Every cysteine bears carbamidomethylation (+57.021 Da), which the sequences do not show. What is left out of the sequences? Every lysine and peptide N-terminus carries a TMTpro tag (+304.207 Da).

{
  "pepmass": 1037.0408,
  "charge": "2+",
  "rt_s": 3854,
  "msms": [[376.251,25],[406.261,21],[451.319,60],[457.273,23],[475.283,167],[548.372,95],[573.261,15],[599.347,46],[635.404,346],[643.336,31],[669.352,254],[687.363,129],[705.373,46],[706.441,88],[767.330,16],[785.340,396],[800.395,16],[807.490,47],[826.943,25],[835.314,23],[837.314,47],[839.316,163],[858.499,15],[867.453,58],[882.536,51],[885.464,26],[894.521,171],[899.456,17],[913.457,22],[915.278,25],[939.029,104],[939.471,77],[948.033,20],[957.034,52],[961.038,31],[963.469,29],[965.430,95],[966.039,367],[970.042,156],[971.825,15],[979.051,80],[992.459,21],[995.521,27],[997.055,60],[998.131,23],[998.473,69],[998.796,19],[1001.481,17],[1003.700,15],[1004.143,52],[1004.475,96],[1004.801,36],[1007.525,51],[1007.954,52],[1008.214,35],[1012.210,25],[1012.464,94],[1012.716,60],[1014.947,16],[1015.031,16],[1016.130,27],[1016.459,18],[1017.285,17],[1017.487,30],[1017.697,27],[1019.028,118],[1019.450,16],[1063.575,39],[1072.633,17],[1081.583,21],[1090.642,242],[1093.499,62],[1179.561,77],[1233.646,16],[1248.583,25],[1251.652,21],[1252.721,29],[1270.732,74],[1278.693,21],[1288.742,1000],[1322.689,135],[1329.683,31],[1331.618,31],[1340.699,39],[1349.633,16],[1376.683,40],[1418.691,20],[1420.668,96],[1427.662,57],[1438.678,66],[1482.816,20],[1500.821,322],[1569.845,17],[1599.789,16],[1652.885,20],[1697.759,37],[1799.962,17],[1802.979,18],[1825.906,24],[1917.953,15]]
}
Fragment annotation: y10 (1288.742) | b4 (785.340) | y3 (635.404) | y12 (1500.821) | y8 (1090.642) | y6 (894.521) | b2-H3PO4 (475.283) | b4-H3PO4 (687.363) | b11-H2O (1420.668) | b6-H2O (965.430) | y4 (706.441) | b8 (1179.561) | y10-H2O (1270.732) | b11 (1438.678) | y1 (451.319) | y5 (807.490) | b11-H3PO4 (1340.699) | b6-H3PO4 (885.464) | b9-H2O (1248.583) | b8-H3PO4 (1081.583) | b1 (406.261) | y12-H2O (1482.816) | y8-H2O (1072.633) | y13-H3PO4 (1569.845) | b4-H2O (767.330) | b10-H2O (1349.633) | b2 (573.261)
Candidates: {"TS[Phospho]PDPTPVSTAPSK": 0.99}
Molecular formula: C75[13C]14H148N17[15N]4O32P | Precursor error: -0.8 ppm | Bond coverage: 9 of 13 | Species: Mus musculus | Precursor neutral mass: 2072.067 Da | Order taken from the database: P3-D4, P5-T6, P7-V8, P12-S13

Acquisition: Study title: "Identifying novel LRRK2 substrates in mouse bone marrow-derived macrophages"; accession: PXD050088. The sample material stems from Mus musculus. Sample conditions: material: bone marrow-derived macrophages. Enzymatic digestion was performed using trypsin. Measured on Orbitrap Eclipse (CID).